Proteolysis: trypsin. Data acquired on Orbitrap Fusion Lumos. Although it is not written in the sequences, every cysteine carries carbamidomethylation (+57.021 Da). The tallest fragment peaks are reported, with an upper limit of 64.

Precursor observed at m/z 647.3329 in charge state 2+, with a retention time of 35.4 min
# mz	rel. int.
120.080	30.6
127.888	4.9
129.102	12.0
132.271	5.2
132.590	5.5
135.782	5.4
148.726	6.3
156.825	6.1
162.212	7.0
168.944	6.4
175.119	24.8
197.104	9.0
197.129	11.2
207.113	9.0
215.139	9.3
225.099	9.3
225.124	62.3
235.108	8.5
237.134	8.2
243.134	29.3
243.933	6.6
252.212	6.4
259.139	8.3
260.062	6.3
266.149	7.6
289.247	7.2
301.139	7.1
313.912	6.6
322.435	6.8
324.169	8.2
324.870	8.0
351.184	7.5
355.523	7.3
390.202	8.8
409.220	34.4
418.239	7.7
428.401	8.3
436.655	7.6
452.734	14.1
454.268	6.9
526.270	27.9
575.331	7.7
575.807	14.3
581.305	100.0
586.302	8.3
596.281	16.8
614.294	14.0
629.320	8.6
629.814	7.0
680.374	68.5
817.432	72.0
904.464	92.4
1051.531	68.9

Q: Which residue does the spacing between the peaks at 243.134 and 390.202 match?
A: The gap comes to 147.068. The residue that fits is phenylalanine (F), residue mass 147.068.

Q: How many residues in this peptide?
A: It contains 11 residues.

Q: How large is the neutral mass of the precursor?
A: (m/z − 1.00728) × 2 = 1292.651 Da.

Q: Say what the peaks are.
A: 175.119 -> y(1), 418.239 -> y(4), 581.305 -> y(5), 680.374 -> y(6), 817.432 -> y(7), 409.220 -> y(7)++, 904.464 -> y(8), 452.734 -> y(8)++, 1051.531 -> y(9), 526.270 -> y(9)++, 575.807 -> y(10)++, 243.134 -> b(2), 390.202 -> b(3), 614.294 -> b(5), 259.139 -> y(2)-NH3, 225.124 -> b(2)-H2O, 596.281 -> b(5)-H2O, 215.139 -> a(2), 586.302 -> a(5), 197.104 -> int SH-CO, 207.113 -> int FS-CO, 225.099 -> int SH, 235.108 -> int FS, 237.134 -> int HV, 324.169 -> int SHV, 120.080 -> F immonium

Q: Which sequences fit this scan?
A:
1. (+42.01)-TVFSHVYAATR: 90%

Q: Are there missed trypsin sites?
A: Missed cleavages: none.

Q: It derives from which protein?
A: YD repeat protein (Fjoh_0606, A5FMC0), residues 1230 to 1240.